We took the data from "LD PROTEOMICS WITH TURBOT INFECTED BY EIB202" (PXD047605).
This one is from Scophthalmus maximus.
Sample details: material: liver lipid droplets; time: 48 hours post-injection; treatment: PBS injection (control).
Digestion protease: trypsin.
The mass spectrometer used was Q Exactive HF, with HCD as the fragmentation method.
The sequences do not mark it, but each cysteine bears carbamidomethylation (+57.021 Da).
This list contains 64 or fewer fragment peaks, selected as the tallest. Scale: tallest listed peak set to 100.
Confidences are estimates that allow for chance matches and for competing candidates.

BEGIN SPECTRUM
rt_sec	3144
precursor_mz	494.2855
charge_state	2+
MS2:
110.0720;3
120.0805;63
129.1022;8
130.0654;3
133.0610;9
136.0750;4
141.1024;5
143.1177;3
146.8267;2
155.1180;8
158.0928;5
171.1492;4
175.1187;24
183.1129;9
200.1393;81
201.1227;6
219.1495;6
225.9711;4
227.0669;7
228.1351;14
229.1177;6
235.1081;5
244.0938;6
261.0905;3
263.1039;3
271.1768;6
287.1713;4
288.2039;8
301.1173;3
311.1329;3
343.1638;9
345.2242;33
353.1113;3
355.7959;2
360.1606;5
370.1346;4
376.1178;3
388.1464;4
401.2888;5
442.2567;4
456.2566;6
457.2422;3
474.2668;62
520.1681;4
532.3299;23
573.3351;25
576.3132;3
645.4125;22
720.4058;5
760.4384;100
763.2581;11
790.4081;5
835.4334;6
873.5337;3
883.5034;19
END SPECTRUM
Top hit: NIDIMIIR, 99%
Molecular formula: C43H78N12O12S
Error: -1.9 ppm
Matched intensity: 47%
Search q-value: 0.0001
Precursor neutral mass: 986.556 Da
Peak annotations:
175.1187 → y1
288.2039 → y2
401.2888 → y3
532.3299 → y4
645.4125 → y5
760.4384 → y6
873.5337 → y7
228.1351 → b2
343.1638 → b3
158.0928 → y1-NH3
271.1768 → y2-NH3
200.1393 → a2
201.1227 → int ID-CO
229.1177 → int ID
360.1606 → int DIM